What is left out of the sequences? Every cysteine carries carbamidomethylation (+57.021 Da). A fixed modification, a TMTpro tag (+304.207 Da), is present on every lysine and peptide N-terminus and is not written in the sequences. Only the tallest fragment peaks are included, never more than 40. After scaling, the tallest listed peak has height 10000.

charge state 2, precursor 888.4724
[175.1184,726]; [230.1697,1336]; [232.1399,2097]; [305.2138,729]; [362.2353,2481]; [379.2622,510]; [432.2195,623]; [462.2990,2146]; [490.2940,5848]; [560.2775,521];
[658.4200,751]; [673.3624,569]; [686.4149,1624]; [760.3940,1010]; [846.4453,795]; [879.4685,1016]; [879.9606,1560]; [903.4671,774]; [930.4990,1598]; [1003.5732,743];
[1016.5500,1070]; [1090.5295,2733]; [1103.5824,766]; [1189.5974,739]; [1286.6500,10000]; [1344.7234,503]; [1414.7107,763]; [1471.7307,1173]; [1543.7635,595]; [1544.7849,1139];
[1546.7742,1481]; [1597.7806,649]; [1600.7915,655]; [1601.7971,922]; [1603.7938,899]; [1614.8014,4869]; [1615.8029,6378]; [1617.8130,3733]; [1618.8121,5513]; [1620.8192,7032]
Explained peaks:
ion	m/z
y1 +R	175.12
y2 +G	232.14
y4 +AE	432.22
y5 +Q	560.28
y6 +L	673.36
y7 +S	760.39
y9 +GL	930.50
y10 +C	1090.53
y11 +V	1189.60
y12 +P	1286.65
y13 +Q	1414.71
b1 +G	362.24
b2 +Q	490.29
b4 +PV	686.41
b5 +C	846.45
b6 +G	903.47
b7 +L	1016.55
b8 +S	1103.58
b10 +LQ	1344.72
a2	462.30
a4	658.42
p-H2O²⁺	879.47
p-NH3²⁺	879.96
whole tag	305.21
Sequence: GQPVCGLSLQAEGR
Match probability: 99%
Molecular formula: C68[13C]7H127N21[15N]2O24S; Precursor mass error: -1.0 ppm; Share of listed intensity explained: 52%; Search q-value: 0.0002; Order not shown by the fragments: A11-E12

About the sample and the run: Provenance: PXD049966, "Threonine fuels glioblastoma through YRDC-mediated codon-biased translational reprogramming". The sample analysed here came from Homo sapiens. Conditions of this sample: strain: GSC456; material: glioblastoma stem cells; health: glioblastoma; fraction: 04. Proteins were subjected to digestion with trypsin. Fragmentation: HCD; instrument: Orbitrap Fusion Lumos.